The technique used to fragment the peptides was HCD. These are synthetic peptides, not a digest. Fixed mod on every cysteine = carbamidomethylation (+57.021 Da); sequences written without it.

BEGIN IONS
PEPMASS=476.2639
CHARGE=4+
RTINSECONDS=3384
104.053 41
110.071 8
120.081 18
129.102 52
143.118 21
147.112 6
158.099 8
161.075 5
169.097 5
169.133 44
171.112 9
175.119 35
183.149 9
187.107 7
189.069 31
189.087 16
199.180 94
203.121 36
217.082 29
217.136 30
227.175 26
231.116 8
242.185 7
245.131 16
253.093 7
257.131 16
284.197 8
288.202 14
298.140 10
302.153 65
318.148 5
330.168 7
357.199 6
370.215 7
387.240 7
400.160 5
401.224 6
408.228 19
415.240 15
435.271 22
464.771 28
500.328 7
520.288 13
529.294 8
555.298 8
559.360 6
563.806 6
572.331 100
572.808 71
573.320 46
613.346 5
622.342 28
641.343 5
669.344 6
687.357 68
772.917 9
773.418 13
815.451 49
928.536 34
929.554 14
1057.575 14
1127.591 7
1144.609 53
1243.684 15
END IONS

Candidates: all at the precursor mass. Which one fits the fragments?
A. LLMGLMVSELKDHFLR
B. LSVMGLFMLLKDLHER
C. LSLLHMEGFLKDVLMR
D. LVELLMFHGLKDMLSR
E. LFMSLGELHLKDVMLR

A (LLMGLMVSELKDHFLR). Series b and y, matched ions: 18 for A, 2 for B, 1 for C, 1 for D and 2 for E.

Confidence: very strong, 99%
Fragment ions: 572.33 y4, 199.18 a2, 572.81 y9++, 687.36 y5, 302.15 int LMG, 1144.61 y9, 815.45 y6, 104.05 imm. M, 203.12 int MV-CO, 175.12 y1, 928.54 y7, 189.07 int MG, 217.14 int LM-CO, 217.08 int SE, 622.34 y10++, 464.77 y7++, 227.18 b2, 435.27 y3, 143.12 int GL-CO, 408.23 y6++, 120.08 imm. F, 245.13 int LM, 189.09 int SE-CO, 415.24 b4, 1243.68 y10, 1057.58 y8, 288.20 y2, 773.42 y13++ 13C, 520.29 y8-H2O++, 171.11 int GL, 772.92 y13++, 110.07 imm. H, 529.29 y8++, 231.12 int MV, 555.30 y4-NH3, 330.17 int SEL, 187.11 int VS, 242.19 int LK, 1127.59 y9-NH3, 387.24 a4, 253.09 int DH, 563.81 y9-H2O++, 669.34 y5-H2O, 401.22 int GLMV, 400.16 int DHF, 169.10 int VS-H2O, 318.15 int MVS, 161.08 int MG-CO